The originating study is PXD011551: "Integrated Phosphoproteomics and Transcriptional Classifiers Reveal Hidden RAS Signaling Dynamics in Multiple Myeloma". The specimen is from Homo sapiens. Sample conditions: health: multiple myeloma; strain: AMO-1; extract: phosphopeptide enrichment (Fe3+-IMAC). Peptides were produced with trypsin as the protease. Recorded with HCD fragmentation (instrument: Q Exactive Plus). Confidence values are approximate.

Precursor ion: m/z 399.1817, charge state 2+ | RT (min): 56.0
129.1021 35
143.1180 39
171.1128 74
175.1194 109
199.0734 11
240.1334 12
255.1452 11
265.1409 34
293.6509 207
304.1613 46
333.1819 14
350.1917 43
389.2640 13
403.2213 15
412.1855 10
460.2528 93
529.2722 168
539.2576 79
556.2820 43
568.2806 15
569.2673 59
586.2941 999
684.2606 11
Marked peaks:
175.1194 → y1
304.1613 → y2
460.2528 → y4
684.2606 → y6
171.1128 → b2
529.2722 → y5-H3PO4
265.1409 → y5-H3PO4++
586.2941 → y6-H3PO4
293.6509 → y6-H3PO4++
240.1334 → b3-H3PO4
143.1180 → a2
350.1917 → p-H3PO4++
Best match: IGS(ph)GVER
Confidence: firm
PTMs: phosphorylation on S3; Theoretical neutral mass: 796.3480 Da; Mass error: +1.0 ppm; Matched intensity: 86%; Backbone bonds with an ion: 5 of 6; Species: Homo sapiens; Observed mass: 796.349 Da